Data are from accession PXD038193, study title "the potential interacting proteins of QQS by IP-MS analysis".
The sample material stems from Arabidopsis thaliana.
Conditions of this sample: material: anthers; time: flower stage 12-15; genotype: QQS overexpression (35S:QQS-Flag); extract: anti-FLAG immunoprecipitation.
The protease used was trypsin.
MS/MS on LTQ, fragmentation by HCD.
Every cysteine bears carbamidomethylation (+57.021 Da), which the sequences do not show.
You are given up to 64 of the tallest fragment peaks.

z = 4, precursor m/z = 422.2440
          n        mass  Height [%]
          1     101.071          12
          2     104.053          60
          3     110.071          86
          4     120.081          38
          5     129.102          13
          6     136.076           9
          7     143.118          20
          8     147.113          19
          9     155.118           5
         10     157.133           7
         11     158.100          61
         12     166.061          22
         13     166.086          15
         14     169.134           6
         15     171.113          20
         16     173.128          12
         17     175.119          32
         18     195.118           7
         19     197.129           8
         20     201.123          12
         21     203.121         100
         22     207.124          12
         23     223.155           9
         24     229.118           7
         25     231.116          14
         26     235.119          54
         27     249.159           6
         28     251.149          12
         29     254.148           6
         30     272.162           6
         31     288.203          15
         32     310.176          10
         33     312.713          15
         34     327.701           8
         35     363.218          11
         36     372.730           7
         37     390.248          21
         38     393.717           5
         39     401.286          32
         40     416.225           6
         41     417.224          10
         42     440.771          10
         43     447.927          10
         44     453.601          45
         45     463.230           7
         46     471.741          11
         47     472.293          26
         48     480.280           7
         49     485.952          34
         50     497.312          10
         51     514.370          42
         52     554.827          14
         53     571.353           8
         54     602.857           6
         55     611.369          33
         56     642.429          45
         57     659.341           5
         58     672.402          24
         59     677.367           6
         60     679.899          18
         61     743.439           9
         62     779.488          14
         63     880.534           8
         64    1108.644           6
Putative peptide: MVPHLDLTHQILLR (prob. 99%)
Modifications: none; Elemental formula: C76H128N22O19S; Monoisotopic mass: 1684.9447 Da; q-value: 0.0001; Neutral mass: 1684.947 Da; Residues the ladder does not order: M1-V2
Annotation: 101.071 is Imm-Q, 104.053 is Imm-M, 110.071 is Imm-H, 169.134 is internal VP-CO, 175.119 is y1, 197.129 is internal VP, 201.123 is internal LD-CO, 203.121 is a2, 207.124 is internal PH-CO, 223.155 is internal HL-CO, 229.118 is internal LD, 231.116 is b2, 235.119 is internal PH, 251.149 is internal HL, 288.203 is y2, 390.248 is y6++, 401.286 is y3, 440.771 is y7++, 453.601 is y11+++, 463.230 is internal PHLD, 485.952 is y12+++, 497.312 is y8++, 514.370 is y4, 554.827 is y9++, 602.857 is y10-NH3++, 611.369 is y10++, 642.429 is y5, 679.899 is y11++, 779.488 is y6, 880.534 is y7, 1108.644 is y9
Another precursor seems to contribute: VATVSLPR (2+, m/z 421.76): 171.113 is b2, 272.162 is b3, 571.353 is y5, 672.402 is y6, 743.439 is y7